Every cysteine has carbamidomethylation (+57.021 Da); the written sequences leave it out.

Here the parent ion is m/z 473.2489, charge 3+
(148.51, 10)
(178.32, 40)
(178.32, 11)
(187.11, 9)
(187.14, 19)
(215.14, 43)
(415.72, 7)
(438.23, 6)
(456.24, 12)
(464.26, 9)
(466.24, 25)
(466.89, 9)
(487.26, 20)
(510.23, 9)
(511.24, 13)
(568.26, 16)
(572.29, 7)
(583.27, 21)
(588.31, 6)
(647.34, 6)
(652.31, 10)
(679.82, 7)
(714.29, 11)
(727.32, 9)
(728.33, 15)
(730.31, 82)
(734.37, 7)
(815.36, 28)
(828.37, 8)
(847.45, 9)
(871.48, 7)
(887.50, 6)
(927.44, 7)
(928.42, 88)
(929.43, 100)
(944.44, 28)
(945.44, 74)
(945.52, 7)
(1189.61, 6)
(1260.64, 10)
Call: HHAQGVSLTPSGAR (99%)
Modified residues: none
Elemental formula: C59H96N22O19
Mass error: +1.9 ppm
Cleavages seen: 7 of 13
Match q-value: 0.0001
Residues whose order the peaks leave open: H1-G5, P10-G12
Ions assigned:
415.72 b8++
466.24 b9++
487.26 y5
572.29 z6
588.31 y6
647.34 c6
734.37 c7
847.45 c8
871.48 z9
887.50 y9
1189.61 c12
1260.64 c13

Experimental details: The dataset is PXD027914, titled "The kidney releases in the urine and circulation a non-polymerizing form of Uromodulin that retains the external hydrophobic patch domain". Sample details: organism: Homo sapiens; method: Orbitrap Fusion Lumos, trypsin digest, EThcD. Proteins were cut into peptides with trypsin. Precursor fragmentation: EThcD.